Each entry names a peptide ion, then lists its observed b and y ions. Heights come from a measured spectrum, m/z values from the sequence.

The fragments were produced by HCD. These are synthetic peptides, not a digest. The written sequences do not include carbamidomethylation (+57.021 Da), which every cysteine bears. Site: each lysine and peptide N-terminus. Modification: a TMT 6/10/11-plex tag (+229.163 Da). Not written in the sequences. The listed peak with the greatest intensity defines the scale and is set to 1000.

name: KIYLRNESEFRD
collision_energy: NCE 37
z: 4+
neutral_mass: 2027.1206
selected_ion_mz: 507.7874
mass: [134.045,290.146,294.218,350.760,378.258,416.273,432.291,437.214,459.287,488.298,488.833,526.741,531.312,566.257,566.884,580.335,583.283,587.428,623.905,653.289,664.815,688.427,721.357,731.943,782.332,796.464,896.374]
I: [130,110,310,460,300,80,1000,870,280,160,460,30,820,240,60,250,50,20,10,420,90,30,110,20,120,70,140]
assignment: ["y1","y2","b1++","b2++","b5+++","b6+++","b3++","y3","b7+++","b8+++","b4++","y8++","b9+++","y4","b5++","b10+++","y9++","b1","b6++","y5","y10++","b7++","y11++","b8++","y6","b9++","y7"]

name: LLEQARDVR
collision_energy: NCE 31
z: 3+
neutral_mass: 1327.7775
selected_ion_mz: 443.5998
mass: [175.119,274.187,343.254,372.709,389.214,456.338,470.793,493.773,528.306,577.840,585.381,784.477]
I: [110,820,90,50,30,110,50,20,1000,30,120,10]
assignment: ["y1","y2","b1","y6++","y3","b2","b6++","y8++","b7++","b8++","b3","b5"]

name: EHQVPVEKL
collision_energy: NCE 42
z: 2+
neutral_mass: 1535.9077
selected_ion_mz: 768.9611
mass: [359.213,489.360,496.272,618.402,624.330,703.414,717.471,723.399,814.524,820.451,913.592,919.520,1041.651,1048.562,1178.709]
I: [540,240,500,180,1000,20,50,350,780,20,130,20,30,30,20]
assignment: ["b1","y2","b2","y3","b3","b8++","y4","b4","y5","b5","y6","b6","y7","b7","y8"]

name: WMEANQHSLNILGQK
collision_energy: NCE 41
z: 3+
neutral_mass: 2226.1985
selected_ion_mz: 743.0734
mass: [376.276,416.250,504.334,547.290,561.356,563.769,607.285,663.827,674.440,676.333,720.848,747.370,787.524,861.413,901.567,989.471,1014.651,1101.683,1126.530]
I: [910,360,220,340,1000,250,320,20,700,760,120,570,170,790,190,850,70,100,30]
assignment: ["y1","b1","y2","b2","y3","b7++","b8++","b9++","y4","b3","b10++","b4","y5","b5","y6","b6","y7","y8","b7"]